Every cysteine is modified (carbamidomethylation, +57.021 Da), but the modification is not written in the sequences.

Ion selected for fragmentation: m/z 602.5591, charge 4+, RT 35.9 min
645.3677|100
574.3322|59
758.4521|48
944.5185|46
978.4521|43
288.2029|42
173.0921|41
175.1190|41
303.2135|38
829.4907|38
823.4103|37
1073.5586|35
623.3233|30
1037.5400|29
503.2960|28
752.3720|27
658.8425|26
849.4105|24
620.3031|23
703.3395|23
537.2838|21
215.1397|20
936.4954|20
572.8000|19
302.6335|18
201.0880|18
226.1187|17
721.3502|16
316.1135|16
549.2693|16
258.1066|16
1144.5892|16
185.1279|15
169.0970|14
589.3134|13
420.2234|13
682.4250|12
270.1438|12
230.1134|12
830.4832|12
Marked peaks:
int AT: 173.09
y1: 175.12
int LA: 185.13
int EA: 201.09
int TQ: 230.11
int QE: 258.11
y2: 303.21
int AED: 316.11
b3: 420.22
y4: 503.30
y10++: 537.28
b4: 549.27
y11++: 572.80
y5: 574.33
b5: 620.30
y12++: 623.32
y6: 645.37
y13++: 658.84
b6-H2O: 703.34
b6: 721.35
y7: 758.45
y8: 829.49
b7: 849.41
y9: 944.52
b8: 978.45
y10: 1073.56
y11: 1144.59
Top candidate: KYQEATQELATAEDALAAAEKR - 99%
Elemental formula: C102H167N29O38
Theoretical neutral mass: 2406.2027 Da
Mass error: +1.9 ppm
Share of listed intensity explained: 75%
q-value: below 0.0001
From protein: Tropomyosin 2 (tpm2, B8ZWJ6)
Protein positions: 128-149
Neutral mass: 2406.207 Da
Residues the ladder does not order: K1-Q3, A19-E20
Further peaks fit a co-eluting peptide: APTLAYWDIR, charge 2, m/z 603.32; its peaks: b2 169.10, b3 270.14, y2 288.20, y4 589.31, y5 752.37, y6 823.41, y7 936.50, y8 1037.54

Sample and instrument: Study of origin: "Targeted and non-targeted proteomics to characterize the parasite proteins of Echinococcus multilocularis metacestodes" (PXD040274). Species: Echinococcus multilocularis. For digestion, trypsin was used. Note that fragmentation was by HCD.